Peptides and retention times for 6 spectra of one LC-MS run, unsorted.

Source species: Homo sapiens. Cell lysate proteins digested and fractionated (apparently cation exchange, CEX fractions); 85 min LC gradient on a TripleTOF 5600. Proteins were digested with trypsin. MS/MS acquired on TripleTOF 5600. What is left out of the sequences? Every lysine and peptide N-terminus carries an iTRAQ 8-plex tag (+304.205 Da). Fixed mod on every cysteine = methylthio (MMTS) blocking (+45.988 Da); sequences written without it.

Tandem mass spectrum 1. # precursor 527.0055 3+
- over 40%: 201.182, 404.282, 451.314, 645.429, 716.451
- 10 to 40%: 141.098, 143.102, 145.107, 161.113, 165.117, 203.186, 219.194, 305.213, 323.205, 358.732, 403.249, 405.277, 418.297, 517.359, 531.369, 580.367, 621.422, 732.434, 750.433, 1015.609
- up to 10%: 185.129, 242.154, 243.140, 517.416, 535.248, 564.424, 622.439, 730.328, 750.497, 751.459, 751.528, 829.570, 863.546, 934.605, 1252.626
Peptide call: VLQALEGLK (prob. 0.99)
Fragment ions: 451.314 (y_1) | 621.422 (y_3) | 863.546 (y_5) | 934.605 (y_6) | 404.282 (b_1) | 517.359 (b_2) | 645.429 (b_3) | 716.451 (b_4) | 1015.609 (b_7) | 185.129 (AL internal) | 305.213 (tag ion)
Elution time: 54.9 minutes

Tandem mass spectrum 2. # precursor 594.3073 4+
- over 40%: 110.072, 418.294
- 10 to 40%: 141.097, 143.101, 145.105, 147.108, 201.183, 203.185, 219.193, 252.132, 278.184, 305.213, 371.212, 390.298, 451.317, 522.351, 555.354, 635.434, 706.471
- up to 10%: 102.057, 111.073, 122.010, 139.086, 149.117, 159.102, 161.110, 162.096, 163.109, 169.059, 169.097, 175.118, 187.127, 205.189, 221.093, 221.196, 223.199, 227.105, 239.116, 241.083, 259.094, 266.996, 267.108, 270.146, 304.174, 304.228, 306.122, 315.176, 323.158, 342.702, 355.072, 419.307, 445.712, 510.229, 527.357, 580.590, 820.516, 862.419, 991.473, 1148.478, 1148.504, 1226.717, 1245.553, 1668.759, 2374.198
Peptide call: IHEGCEEPATHNALAK (prob. 0.99)
Fragment ions: 451.317 (y_1) | 522.351 (y_2) | 635.434 (y_3) | 706.471 (y_4) | 820.516 (y_5) | 1226.717 (y_9) | 418.294 (b_1) | 555.354 (b_2) | 278.184 (b_2²⁺) | 342.702 (b_3²⁺) | 371.212 (b_4²⁺) | 445.712 (b_5²⁺) | 510.229 (b_6²⁺) | 1148.504 (b_7) | 1245.553 (b_8) | 1668.759 (b_12) | 580.590 (b_13³⁺) | 390.298 (a_1) | 527.357 (a_2) | 2374.198 (parent) | 169.097 (PA internal) | 252.132 (PAT-H2O internal) | 259.094 (EE internal) | 267.108 (HE internal) | 270.146 (PAT internal) | 110.072 (H immonium) | 305.213 (tag ion)
Elution time: 32.4 minutes

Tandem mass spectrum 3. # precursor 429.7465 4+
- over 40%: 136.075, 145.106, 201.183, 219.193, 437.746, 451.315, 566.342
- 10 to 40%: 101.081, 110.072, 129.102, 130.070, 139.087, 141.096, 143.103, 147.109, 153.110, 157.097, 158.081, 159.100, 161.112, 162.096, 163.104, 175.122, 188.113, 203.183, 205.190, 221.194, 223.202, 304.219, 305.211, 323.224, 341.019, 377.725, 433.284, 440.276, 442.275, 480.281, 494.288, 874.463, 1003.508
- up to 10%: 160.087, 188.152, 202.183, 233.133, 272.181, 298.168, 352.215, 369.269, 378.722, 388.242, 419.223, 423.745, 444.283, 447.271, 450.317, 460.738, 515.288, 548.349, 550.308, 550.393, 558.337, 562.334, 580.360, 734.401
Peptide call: RNQGNLYDK (prob. 0.98)
Fragment ions: 451.315 (y_1) | 566.342 (y_2) | 352.215 (b_3²⁺) | 874.463 (b_5) | 437.746 (b_5²⁺) | 494.288 (b_6²⁺) | 558.337 (b_2-NH3) | 136.075 (Y immonium) | 305.211 (tag ion)
Elution time: 25.1 minutes

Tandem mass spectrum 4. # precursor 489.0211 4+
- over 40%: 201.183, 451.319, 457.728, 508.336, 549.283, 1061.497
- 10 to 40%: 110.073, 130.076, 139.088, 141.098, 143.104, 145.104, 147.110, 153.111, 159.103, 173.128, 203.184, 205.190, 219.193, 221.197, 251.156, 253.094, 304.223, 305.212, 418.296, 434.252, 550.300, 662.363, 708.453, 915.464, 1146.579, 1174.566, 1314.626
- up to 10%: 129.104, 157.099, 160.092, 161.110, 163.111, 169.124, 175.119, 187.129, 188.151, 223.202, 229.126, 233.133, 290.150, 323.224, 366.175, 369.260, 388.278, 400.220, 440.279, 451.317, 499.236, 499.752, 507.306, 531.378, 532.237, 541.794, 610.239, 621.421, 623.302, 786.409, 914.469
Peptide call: EDLHDM[Oxidation]LASLGK (prob. 0.99)
Fragment ions: 451.319 (y_1) | 508.336 (y_2) | 621.421 (y_3) | 708.453 (y_4) | 434.252 (b_1) | 549.283 (b_2) | 662.363 (b_3) | 400.220 (b_4²⁺) | 914.469 (b_5) | 457.728 (b_5²⁺) | 1061.497 (b_6) | 1174.566 (b_7) | 623.302 (b_8²⁺) | 1314.626 (b_9-H2O) | 1146.579 (a_7) | 253.094 (HD internal) | 366.175 (DLH internal) | 110.073 (H immonium) | 305.212 (tag ion)
Elution time: 39.4 minutes

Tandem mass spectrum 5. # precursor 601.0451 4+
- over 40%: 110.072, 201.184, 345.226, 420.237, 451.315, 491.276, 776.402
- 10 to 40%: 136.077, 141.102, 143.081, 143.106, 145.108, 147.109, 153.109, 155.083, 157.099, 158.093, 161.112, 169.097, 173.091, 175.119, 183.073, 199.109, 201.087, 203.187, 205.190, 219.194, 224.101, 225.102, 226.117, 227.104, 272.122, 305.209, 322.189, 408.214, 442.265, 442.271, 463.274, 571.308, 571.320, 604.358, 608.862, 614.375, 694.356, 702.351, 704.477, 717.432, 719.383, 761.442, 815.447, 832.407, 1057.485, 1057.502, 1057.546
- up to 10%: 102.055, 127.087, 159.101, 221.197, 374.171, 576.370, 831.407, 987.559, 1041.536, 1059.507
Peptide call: DALDGPAAEAEPEHSFDGLR (prob. 0.99)
Fragment ions: 175.119 (y_1) | 345.226 (y_3) | 694.356 (y_6) | 831.407 (y_7) | 1057.502 (y_9) | 420.237 (b_1) | 491.276 (b_2) | 604.358 (b_3) | 719.383 (b_4) | 776.402 (b_5) | 1057.485 (b_18²⁺) | 158.093 (y_1-NH3) | 463.274 (a_2) | 576.370 (a_3) | 226.117 (GPA internal) | 272.122 (AAE internal) | 102.055 (E immonium) | 110.072 (H immonium) | 305.209 (tag ion)
Elution time: 40.2 minutes

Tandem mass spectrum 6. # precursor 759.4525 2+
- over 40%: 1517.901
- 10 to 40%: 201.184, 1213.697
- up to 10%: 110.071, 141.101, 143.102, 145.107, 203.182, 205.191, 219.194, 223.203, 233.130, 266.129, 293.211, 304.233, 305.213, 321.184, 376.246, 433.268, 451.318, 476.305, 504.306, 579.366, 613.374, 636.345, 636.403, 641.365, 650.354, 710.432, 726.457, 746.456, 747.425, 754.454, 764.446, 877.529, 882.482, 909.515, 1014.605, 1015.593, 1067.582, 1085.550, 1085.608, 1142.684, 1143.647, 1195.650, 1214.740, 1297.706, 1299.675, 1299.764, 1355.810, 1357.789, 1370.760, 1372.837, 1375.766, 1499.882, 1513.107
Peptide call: AGAHLQGGAK (prob. 0.99)
Fragment ions: 451.318 (y_1) | 579.366 (y_3) | 636.403 (y_4) | 764.446 (y_5) | 877.529 (y_6) | 1014.605 (y_7) | 376.246 (b_1) | 433.268 (b_2) | 504.306 (b_3) | 641.365 (b_4) | 754.454 (b_5) | 1067.582 (b_9) | 747.425 (y_5-NH3) | 476.305 (a_3) | 726.457 (a_5) | 1517.901 (parent) | 110.071 (H immonium) | 305.213 (tag ion)
Elution time: 23.3 minutes